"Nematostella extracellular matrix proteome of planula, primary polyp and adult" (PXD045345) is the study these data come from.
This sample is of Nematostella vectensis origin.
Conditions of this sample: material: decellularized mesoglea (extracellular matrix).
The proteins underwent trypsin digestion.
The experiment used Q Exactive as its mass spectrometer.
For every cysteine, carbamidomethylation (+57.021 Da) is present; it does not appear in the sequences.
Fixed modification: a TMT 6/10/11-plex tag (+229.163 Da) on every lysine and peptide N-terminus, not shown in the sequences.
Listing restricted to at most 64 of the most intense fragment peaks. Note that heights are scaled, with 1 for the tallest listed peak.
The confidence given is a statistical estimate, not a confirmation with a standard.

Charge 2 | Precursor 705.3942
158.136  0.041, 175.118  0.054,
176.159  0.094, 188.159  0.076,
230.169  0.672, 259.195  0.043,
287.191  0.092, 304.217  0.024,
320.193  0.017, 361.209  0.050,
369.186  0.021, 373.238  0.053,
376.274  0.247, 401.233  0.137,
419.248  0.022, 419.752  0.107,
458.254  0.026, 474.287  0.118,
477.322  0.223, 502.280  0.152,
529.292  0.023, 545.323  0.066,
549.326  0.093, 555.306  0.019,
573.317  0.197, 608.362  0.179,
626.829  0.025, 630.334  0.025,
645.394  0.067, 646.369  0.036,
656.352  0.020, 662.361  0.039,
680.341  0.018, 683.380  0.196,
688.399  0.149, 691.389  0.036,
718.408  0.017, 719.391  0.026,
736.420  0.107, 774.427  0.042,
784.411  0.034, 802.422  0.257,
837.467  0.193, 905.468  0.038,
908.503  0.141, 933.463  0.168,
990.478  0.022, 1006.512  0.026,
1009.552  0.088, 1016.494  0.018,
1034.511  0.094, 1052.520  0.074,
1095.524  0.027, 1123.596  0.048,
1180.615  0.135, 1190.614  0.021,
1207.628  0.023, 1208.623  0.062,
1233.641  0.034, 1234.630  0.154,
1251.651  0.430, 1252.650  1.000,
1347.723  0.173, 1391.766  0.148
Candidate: GNTATQMTK
How sure: confident
Elemental formula: C53[13C]8H106N14[15N]2O19S; Precursor error: -0.8 ppm; Source protein: Serpin domain-containing protein (NEMVEDRAFT_v1g186693, A7S7S1); Position in protein: 50-58; Order not fixed by the main ion series: none
Peaks accounted for:
158.136  0.041 = n/a, 175.118  0.054 = n/a,
176.159  0.094 = n/a, 188.159  0.076 = n/a,
230.169  0.672 = whole tag, 259.195  0.043 = a1,
287.191  0.092 = b1, 304.217  0.024 = n/a,
320.193  0.017 = n/a, 361.209  0.050 = n/a,
369.186  0.021 = n/a, 373.238  0.053 = a2,
376.274  0.247 = y1, 401.233  0.137 = b2,
419.248  0.022 = n/a, 419.752  0.107 = n/a,
458.254  0.026 = n/a, 474.287  0.118 = a3,
477.322  0.223 = y2, 502.280  0.152 = b3,
529.292  0.023 = n/a, 545.323  0.066 = a4,
549.326  0.093 = n/a, 555.306  0.019 = b4-H2O,
573.317  0.197 = b4, 608.362  0.179 = y3,
626.829  0.025 = n/a, 630.334  0.025 = n/a,
645.394  0.067 = n/a, 646.369  0.036 = n/a,
656.352  0.020 = b5-H2O, 662.361  0.039 = n/a,
680.341  0.018 = n/a, 683.380  0.196 = n/a,
688.399  0.149 = n/a, 691.389  0.036 = n/a,
718.408  0.017 = y4-H2O, 719.391  0.026 = y4-NH3,
736.420  0.107 = y4, 774.427  0.042 = a6,
784.411  0.034 = b6-H2O, 802.422  0.257 = b6,
837.467  0.193 = y5, 905.468  0.038 = a7,
908.503  0.141 = y6, 933.463  0.168 = b7,
990.478  0.022 = n/a, 1006.512  0.026 = a8,
1009.552  0.088 = y7, 1016.494  0.018 = b8-H2O,
1034.511  0.094 = b8, 1052.520  0.074 = n/a,
1095.524  0.027 = n/a, 1123.596  0.048 = y8,
1180.615  0.135 = n/a, 1190.614  0.021 = n/a,
1207.628  0.023 = n/a, 1208.623  0.062 = n/a,
1233.641  0.034 = n/a, 1234.630  0.154 = n/a,
1251.651  0.430 = n/a, 1252.650  1.000 = n/a,
1347.723  0.173 = n/a, 1391.766  0.148 = n/a